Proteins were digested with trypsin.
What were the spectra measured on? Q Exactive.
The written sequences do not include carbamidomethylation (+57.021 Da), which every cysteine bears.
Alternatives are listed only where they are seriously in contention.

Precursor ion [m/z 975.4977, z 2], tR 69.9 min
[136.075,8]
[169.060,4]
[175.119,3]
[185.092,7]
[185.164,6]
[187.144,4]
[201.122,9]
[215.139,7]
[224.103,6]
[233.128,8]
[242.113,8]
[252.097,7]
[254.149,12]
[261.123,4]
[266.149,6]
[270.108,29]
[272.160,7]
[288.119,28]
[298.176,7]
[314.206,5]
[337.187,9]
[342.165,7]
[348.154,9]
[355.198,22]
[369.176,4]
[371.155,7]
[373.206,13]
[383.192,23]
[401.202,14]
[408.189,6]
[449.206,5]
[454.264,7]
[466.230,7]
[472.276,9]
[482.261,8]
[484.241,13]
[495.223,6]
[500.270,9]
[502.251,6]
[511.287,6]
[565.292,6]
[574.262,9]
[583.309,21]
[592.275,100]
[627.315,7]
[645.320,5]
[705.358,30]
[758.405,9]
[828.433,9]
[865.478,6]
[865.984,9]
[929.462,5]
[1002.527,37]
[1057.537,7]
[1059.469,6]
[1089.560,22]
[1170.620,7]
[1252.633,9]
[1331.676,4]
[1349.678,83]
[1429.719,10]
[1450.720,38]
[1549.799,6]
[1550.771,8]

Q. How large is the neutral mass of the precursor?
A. A neutral mass of 1948.981 Da follows from (m/z − 1.00728) × 2.

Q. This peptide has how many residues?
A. Residues: 18.

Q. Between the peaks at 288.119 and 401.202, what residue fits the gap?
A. That is a gap of 113.083, so it matches leucine or isoleucine (L/I) (residue mass 113.084).

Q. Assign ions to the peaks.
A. y3 +CTK at 408.189, y4 +S at 495.223, y5 +P at 592.275, y6 +L at 705.358, y9 +PSI at 1002.527, y10 +S at 1089.560, y11 +Y at 1252.633, y12 +P at 1349.678, y13 +T at 1450.720, y14 +V at 1549.799, b3 +EGT at 288.119, b4 +L at 401.202, b5 +V at 500.270, y5-18 at 574.262, y12-18 at 1331.676, b2-18 at 169.060, b3-18 at 270.108, b4-18 at 383.192, b5-18 at 482.261, b6-18 at 583.309, a4 at 373.206, a5 at 472.276, int(SP) at 185.092, int(TL-28) at 187.144, int(VT) at 201.122, int(TL) at 215.139, int(PY-28) at 233.128, int(GTL-18) at 254.149, int(PY) at 261.123, int(GTL) at 272.160, int(VTP) at 298.176, int(TLV) at 314.206, int(PYS) at 348.154, int(PYSPSI) at 645.320, imm Y at 136.075

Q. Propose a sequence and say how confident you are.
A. EGTLVTPYSPSILPSCTK
Conf.: very strong, 99%
Competing matches: none
Probable co-eluting peptide: NPFYCVIQTPGSNNAIR, 2+, precursor 975.98. Ions: y1 at 175.119, y8 at 828.433, y10 at 1057.537, y11 at 1170.620, y13 at 1429.719